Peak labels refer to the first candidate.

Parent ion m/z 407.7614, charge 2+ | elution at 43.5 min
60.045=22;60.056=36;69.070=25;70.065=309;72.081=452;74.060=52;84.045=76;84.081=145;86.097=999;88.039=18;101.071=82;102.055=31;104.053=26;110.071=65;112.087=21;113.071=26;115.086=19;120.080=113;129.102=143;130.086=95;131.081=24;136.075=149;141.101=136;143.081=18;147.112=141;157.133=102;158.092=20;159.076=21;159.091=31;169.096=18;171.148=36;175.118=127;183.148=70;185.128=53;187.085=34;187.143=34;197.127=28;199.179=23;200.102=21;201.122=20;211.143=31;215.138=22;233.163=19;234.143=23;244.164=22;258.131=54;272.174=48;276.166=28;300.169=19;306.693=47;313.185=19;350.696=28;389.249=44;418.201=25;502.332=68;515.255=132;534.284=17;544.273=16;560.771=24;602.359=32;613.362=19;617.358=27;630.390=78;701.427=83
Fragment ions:
- 74.060: imm T
- 84.045: imm Q-NH3
- 86.097: imm L/I
- 101.071: imm Q
- 112.087: imm R-NH3
- 157.133: a(2)
- 158.092: y(1)-NH3
- 175.118: y(1)
- 185.128: b(2)
- 276.166: y(2)
- 306.693: y(5)-H2O^2
- 313.185: b(3)
- 389.249: y(3)
- 502.332: y(4)
- 613.362: y(5)-NH3
- 630.390: y(5)
- 701.427: y(6)
Ranking:
  IAQLLTR [99%]
PTMs: none
Elemental formula: C36H67N11O10
Calculated monoisotopic mass: 813.5072 Da
Intensity explained: 40%
Bond coverage: 6 of 6
Observed mass: 813.508 Da
Order not shown by the fragments: none

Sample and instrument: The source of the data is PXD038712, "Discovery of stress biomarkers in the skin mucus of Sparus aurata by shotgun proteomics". Organism: Sparus aurata. Proteolysis was carried out with trypsin. Instrument used: Q Exactive.